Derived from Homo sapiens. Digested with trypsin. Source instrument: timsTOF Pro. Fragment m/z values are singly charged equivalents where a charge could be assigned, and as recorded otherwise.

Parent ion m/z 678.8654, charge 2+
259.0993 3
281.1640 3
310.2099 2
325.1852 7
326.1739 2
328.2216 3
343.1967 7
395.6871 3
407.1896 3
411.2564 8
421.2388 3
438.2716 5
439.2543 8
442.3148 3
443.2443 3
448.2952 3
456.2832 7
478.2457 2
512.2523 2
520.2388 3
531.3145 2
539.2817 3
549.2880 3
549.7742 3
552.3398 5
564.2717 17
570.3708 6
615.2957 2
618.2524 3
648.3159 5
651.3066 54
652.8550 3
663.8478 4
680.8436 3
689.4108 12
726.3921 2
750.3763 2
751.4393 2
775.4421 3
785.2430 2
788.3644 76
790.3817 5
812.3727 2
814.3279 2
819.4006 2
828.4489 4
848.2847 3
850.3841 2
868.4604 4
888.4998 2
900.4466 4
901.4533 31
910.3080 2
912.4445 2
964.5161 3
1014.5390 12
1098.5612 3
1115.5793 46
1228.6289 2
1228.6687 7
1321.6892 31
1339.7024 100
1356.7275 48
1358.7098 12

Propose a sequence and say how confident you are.
- QLTLLHSSTNSR, 99%

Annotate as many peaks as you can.
b3-H2O	325.1852
b3-NH3	326.1739
internal LTL	328.2216
b3	343.1967
b4-H2O	438.2716
b4-NH3	439.2543
b4	456.2832
b10-H2O++	539.2817
y10-H2O++	549.2880
y10-NH3++	549.7742
b5-NH3	552.3398
y5	564.2717
y6	651.3066
b7-H2O	775.4421
y7	788.3644
y8	901.4533
b9-NH3	964.5161
y9	1014.5390
y10-NH3	1098.5612
y10	1115.5793
y11	1228.6687
precursor	1356.7275